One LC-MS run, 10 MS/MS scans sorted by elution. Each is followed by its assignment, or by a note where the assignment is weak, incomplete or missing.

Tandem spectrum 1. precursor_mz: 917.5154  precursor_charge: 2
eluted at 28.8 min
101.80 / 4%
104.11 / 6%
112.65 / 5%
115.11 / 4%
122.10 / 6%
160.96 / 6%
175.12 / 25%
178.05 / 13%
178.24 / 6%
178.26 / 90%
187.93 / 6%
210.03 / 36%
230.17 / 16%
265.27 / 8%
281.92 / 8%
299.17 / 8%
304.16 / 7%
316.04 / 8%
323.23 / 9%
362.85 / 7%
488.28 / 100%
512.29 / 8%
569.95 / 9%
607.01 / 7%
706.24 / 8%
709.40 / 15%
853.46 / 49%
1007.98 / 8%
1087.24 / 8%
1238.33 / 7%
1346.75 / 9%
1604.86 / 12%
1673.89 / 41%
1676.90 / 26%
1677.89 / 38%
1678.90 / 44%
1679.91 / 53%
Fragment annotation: no ion series assigned
Proposed peptide: no reliable match
Observed mass: 1833.016 Da

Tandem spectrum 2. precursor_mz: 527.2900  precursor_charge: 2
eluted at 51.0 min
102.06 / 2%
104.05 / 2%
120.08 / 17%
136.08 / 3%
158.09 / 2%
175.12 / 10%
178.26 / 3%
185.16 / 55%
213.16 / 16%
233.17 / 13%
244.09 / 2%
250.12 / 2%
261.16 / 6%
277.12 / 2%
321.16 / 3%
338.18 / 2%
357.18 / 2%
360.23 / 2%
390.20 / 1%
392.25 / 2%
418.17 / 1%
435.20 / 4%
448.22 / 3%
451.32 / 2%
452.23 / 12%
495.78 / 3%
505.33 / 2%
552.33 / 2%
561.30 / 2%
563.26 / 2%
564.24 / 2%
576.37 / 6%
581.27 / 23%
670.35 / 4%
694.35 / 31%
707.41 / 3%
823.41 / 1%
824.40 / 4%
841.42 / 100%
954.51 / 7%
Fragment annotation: no ion series assigned
Proposed peptide: no peptide assigned
Observed mass: 1052.565 Da

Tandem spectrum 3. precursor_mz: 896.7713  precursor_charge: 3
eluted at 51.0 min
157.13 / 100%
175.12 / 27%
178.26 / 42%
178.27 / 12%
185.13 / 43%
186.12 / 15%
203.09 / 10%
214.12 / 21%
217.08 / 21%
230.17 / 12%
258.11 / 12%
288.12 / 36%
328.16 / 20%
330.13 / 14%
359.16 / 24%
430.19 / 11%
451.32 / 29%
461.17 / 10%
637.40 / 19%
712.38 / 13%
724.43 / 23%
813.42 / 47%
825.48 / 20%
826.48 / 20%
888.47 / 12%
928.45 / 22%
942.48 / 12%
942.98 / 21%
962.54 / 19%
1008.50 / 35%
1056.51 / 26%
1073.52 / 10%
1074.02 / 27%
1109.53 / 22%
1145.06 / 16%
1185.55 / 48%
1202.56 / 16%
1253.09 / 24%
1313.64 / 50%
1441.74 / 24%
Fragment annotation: no ion series assigned
Proposed peptide: no peptide assigned
Observed mass: 2687.292 Da

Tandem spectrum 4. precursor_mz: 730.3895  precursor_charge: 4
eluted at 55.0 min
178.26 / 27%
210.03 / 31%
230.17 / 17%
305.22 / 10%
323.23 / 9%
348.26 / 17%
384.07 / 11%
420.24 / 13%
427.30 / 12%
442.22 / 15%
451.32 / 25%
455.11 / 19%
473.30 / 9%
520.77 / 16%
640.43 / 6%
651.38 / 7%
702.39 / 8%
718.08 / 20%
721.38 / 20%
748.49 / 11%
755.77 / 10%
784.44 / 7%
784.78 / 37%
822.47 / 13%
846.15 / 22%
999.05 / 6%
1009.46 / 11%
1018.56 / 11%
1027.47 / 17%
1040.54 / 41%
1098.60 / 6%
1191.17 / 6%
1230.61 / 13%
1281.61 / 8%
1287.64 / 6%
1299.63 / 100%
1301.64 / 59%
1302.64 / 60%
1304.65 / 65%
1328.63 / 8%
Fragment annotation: no ion series assigned
Proposed peptide: no confident match
Observed mass: 2917.529 Da

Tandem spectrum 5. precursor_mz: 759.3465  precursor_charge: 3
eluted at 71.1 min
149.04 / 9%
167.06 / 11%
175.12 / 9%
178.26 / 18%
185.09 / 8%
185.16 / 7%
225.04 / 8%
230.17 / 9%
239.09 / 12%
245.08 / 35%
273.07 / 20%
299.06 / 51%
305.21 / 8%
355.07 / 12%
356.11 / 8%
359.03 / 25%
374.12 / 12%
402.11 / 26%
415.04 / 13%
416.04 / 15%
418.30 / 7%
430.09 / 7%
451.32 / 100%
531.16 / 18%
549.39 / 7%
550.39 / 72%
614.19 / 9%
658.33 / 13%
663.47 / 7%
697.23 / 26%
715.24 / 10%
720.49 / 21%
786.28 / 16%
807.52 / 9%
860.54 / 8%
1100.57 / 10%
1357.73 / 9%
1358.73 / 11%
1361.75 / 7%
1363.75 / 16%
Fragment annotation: no ion series assigned
Proposed peptide: no confident match
Observed mass: 2275.018 Da

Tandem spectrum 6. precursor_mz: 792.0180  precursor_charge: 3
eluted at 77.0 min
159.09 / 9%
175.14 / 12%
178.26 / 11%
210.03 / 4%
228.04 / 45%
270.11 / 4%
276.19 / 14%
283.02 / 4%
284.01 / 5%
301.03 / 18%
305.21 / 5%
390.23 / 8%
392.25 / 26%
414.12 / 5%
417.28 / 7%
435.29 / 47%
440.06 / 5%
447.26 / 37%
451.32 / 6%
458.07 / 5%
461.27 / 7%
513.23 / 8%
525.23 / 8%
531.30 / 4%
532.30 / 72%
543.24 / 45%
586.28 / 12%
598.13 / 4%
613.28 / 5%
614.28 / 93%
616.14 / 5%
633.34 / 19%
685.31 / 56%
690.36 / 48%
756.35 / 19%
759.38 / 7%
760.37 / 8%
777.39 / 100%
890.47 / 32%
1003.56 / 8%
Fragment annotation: no ion series assigned
Proposed peptide: unassigned
Observed mass: 2373.032 Da

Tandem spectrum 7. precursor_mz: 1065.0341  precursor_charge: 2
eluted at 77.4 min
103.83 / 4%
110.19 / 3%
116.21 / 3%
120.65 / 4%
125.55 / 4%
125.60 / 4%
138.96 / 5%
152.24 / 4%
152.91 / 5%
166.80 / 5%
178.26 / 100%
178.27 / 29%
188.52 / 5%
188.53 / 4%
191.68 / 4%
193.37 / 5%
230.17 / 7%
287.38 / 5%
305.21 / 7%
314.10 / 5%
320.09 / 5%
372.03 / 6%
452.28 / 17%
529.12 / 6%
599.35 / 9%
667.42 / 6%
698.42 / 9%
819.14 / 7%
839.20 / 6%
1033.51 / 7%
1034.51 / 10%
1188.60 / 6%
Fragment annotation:
305.21	tag ion
452.28	b1+
599.35	b2+
698.42	b3+
1033.51	y9+
Proposed peptide: [TMTpro]-FFVGPEDAEINPGNYR (leaning)
Observed mass: 2128.054 Da

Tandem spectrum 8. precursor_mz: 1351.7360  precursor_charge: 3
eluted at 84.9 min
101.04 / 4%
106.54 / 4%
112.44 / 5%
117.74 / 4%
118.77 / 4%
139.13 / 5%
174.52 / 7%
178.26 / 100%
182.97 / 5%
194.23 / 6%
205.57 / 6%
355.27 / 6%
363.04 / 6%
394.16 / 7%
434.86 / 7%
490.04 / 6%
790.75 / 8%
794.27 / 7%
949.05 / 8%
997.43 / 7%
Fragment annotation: no ion series assigned
Proposed peptide: not identified
Observed mass: 4052.186 Da

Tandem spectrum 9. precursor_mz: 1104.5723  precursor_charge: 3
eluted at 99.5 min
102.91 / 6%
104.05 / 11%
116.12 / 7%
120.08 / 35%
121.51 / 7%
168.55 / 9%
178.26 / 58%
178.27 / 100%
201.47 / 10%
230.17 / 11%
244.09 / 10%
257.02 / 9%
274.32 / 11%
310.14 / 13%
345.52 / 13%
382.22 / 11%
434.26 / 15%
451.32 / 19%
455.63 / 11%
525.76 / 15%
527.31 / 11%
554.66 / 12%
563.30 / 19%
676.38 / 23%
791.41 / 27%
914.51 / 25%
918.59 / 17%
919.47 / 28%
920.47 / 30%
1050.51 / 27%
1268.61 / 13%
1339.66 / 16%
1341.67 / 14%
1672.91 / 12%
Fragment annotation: no ion series assigned
Proposed peptide: no reliable match
Observed mass: 3310.695 Da

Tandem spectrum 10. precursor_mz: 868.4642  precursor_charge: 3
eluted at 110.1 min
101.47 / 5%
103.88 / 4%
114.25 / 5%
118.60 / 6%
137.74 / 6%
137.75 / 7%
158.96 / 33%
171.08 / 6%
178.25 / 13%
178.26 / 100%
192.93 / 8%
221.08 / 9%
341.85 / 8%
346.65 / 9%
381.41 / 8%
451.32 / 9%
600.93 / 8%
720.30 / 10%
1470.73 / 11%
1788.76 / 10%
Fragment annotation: no ion series assigned
Proposed peptide: unassigned
Observed mass: 2602.371 Da

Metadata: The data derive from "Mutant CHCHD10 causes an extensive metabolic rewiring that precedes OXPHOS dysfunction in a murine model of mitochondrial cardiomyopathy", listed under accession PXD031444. Sample source (organism): Mus musculus. Sample details: material: heart. The digestion used trypsin. The peptide ions were fragmented by HCD; the mass spectrometer was Orbitrap Fusion Lumos.